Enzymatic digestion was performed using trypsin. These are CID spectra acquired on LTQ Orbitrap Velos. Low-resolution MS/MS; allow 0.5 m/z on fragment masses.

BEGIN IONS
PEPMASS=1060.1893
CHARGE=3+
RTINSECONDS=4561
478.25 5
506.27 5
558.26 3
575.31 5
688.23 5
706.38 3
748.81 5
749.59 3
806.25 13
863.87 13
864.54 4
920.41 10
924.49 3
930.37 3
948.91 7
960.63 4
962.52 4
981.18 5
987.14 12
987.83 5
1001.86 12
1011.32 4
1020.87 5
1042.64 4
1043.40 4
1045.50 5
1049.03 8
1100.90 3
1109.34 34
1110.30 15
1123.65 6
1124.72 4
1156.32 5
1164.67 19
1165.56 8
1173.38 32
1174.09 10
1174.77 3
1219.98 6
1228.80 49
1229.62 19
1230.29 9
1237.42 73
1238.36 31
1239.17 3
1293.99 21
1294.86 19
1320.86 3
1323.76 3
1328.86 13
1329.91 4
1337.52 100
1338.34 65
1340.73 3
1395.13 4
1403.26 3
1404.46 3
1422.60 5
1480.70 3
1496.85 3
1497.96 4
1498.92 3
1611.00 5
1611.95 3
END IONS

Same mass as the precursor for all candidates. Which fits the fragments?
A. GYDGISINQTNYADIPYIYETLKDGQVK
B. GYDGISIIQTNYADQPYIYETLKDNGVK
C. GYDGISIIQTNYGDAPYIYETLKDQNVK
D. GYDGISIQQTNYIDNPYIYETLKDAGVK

It's D: GYDGISIQQTNYIDNPYIYETLKDAGVK.

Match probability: 0.99
Explained peaks: 1337.52 (y23^2+); 1237.42 (y21^2+); 1109.34 (y19^2+); 1173.38 (y20^2+); 1293.99 (y22^2+); 806.25 (y14^2+); 863.87 (y15^2+); 1001.86 (y17^2+); 987.14 (y26^3+); 920.41 (y16^2+); 1123.65 (y10); 1611.00 (y14); 688.23 (b7-H2O); 1045.50 (b10-H2O); 506.27 (b5); 575.31 (b6-H2O); 960.63 (y9); 962.52 (b9); 1124.72 (y10 isotope); 1496.85 (y13); 1403.26 (b24^2+); 1174.77 (b20^2+); 1611.95 (y14 isotope); 706.38 (b7); 1340.73 (b12)